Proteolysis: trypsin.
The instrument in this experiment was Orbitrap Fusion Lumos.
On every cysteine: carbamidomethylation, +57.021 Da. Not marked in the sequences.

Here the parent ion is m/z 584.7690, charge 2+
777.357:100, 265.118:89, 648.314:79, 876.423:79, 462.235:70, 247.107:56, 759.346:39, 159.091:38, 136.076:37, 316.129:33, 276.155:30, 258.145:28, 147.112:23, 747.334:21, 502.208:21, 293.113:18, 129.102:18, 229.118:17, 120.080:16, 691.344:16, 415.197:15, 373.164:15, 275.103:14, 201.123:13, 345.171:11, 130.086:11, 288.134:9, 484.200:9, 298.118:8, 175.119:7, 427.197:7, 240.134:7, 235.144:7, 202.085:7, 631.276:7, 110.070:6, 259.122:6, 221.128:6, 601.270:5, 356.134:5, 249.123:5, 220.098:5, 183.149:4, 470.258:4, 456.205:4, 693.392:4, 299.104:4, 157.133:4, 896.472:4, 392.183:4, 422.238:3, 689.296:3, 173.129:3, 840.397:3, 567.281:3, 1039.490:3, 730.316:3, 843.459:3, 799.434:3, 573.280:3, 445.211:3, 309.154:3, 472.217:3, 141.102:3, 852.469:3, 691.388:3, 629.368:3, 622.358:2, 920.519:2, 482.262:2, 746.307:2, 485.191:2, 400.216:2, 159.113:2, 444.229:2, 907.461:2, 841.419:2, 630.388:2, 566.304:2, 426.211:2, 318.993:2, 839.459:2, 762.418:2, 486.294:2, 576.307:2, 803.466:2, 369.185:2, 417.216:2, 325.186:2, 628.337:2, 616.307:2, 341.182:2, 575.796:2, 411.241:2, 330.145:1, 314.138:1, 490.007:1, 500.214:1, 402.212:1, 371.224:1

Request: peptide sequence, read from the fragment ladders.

The precursor's neutral mass is 1167.523 Da, given m/z 584.7690 and charge 2+.

y ions in order from the C-terminus, measured from water plus a proton (19.018):
y1 147.112: +128.094 = K
y2 276.155: +129.043 = E
y3 462.235: +186.080 = W
y4 648.314: +186.079 = W
y5 777.357: +129.043 = E
y6 876.423: +99.066 = V
y7 1039.490: +163.067 = Y
From the last y ion to the intact peptide (MH+): 129.04 = E

b series, read from the N-terminus, starting from a proton (1.007):
b2 293.113: +292.106 = a gap that may be E + Y (this step gives no order)
b3 392.183: +99.070 = V

Result: EYVEWWEK, 1167.524 Da (calculated).

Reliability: 0.99
Assigned peaks: 147.112 y1; 276.155 y2; 462.235 y3; 648.314 y4; 777.357 y5; 876.423 y6; 1039.490 y7; 293.113 b2; 392.183 b3; 129.102 y1-H2O; 130.086 y1-NH3; 258.145 y2-H2O; 444.229 y3-H2O; 445.211 y3-NH3; 759.346 y5-H2O; 275.103 b2-H2O; 689.296 b5-H2O; 265.118 a2; 201.123 int(VE-CO); 229.118 int(VE); 288.134 int(EW-CO); 298.118 int(EW-H2O); 316.129 int(EW); 345.171 int(WW-CO); 373.164 int(WW); 415.197 int(VEW); 484.200 int(EWW-H2O); 502.208 int(EWW); 136.076 Imm-Y; 159.091 Imm-W
Probably mixed in: FTNLATVFQK (2+, m/z 584.82): 249.123 b2; 422.238 y3; 622.358 y5; 693.392 y6; 920.519 y8